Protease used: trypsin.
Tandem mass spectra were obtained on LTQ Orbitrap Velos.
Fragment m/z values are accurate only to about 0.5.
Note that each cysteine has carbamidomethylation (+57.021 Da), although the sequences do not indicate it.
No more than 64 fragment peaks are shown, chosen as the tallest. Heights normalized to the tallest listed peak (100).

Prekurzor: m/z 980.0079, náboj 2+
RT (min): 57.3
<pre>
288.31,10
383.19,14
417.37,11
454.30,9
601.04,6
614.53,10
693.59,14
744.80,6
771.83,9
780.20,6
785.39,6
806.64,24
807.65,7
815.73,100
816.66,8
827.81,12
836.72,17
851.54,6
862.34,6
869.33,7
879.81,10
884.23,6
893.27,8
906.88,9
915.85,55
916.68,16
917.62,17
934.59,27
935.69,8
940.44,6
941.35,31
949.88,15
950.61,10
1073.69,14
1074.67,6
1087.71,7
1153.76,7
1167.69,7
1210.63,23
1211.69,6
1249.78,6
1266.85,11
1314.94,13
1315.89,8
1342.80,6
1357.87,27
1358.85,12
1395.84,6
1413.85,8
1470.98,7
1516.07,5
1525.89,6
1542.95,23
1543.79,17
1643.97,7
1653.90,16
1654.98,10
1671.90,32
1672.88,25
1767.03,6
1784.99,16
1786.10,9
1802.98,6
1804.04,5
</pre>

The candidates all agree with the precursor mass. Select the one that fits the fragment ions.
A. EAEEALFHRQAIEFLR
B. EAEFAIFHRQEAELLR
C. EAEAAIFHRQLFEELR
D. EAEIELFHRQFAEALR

Answer: C
Matched b and y fragment ions: 10 for A, 11 for B, 21 for C and 8 for D.

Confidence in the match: confident
Peaks accounted for: 288.31 (y2), 417.37 (y3), 693.59 (y5), 806.64 (y6), 934.59 (y7), 614.53 (y9²⁺), 744.80 (y11²⁺), 780.20 (y12²⁺), 815.73 (y13²⁺), 915.85 (y15²⁺), 1153.76 (b10), 1266.85 (b11), 1413.85 (b12), 1542.95 (b13), 1671.90 (b14), 836.72 (b14²⁺), 1784.99 (b15), 893.27 (b15²⁺), 917.62 (y7-NH3), 1073.69 (y8-NH3), 1357.87 (y10-NH3), 1470.98 (y11-NH3), 383.19 (b4-H2O), 454.30 (b5-H2O), 851.54 (b8-H2O), 1249.78 (b11-NH3), 1395.84 (b12-H2O), 1525.89 (b13-NH3), 1653.90 (b14-H2O), 1767.03 (b15-H2O), 1643.97 (a14), 807.65 (y6 isotope), 935.69 (y7 isotope), 1074.67 (y8-NH3 isotope), 1358.85 (y10-NH3 isotope), 1543.79 (b13 isotope), 1654.98 (b14-H2O isotope), 1672.88 (b14 isotope), 1786.10 (b15 isotope)